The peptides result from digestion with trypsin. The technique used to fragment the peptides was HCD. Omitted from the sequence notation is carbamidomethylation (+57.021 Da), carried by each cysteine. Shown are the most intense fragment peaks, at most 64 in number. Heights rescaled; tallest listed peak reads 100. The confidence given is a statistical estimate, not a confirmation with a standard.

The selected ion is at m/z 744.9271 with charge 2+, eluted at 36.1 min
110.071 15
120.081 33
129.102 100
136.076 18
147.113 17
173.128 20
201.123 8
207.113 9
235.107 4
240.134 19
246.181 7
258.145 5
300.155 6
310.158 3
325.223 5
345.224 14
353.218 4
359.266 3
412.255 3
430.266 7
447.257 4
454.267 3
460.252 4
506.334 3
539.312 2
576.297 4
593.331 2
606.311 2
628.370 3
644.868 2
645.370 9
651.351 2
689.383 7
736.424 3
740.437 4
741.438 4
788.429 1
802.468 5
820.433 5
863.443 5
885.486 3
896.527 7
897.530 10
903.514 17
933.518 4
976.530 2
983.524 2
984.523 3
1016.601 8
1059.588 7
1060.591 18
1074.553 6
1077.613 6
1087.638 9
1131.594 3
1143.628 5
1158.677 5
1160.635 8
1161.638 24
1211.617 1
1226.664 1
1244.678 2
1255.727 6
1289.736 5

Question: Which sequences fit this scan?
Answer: SLKTYGVSFFLVK [99%]

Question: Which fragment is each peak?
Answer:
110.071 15 ?
120.081 33 imm(F)
129.102 100 y1-H2O+
136.076 18 imm(Y)
147.113 17 y1+
173.128 20 a2+
201.123 8 b2+
207.113 9 ?
235.107 4 ?
240.134 19 ?
246.181 7 y2+
258.145 5 ?
300.155 6 ?
310.158 3 ?
325.223 5 ?
345.224 14 ?
353.218 4 ?
359.266 3 y3+
412.255 3 b4-H2O+
430.266 7 b4+
447.257 4 ?
454.267 3 ?
460.252 4 ?
506.334 3 y4+
539.312 2 ?
576.297 4 b5-NH3+
593.331 2 b5+
606.311 2 ?
628.370 3 ?
644.868 2 y11++
645.370 9 ?
651.351 2 ?
689.383 7 ?
736.424 3 ?
740.437 4 y6+
741.438 4 ?
788.429 1 ?
802.468 5 ?
820.433 5 ?
863.443 5 ?
885.486 3 ?
896.527 7 y8+
897.530 10 ?
903.514 17 ?
933.518 4 ?
976.530 2 ?
983.524 2 b9+
984.523 3 ?
1016.601 8 ?
1059.588 7 y9+
1060.591 18 ?
1074.553 6 ?
1077.613 6 ?
1087.638 9 ?
1131.594 3 ?
1143.628 5 ?
1158.677 5 ?
1160.635 8 y10+
1161.638 24 ?
1211.617 1 ?
1226.664 1 ?
1244.678 2 ?
1255.727 6 ?
1289.736 5 ?

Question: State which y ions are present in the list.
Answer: y1, y2, y3, y4, y6, y8, y9, y10 and y11.

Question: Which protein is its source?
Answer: Talin-1 (TLN1, Q9Y490), residues 304 to 316.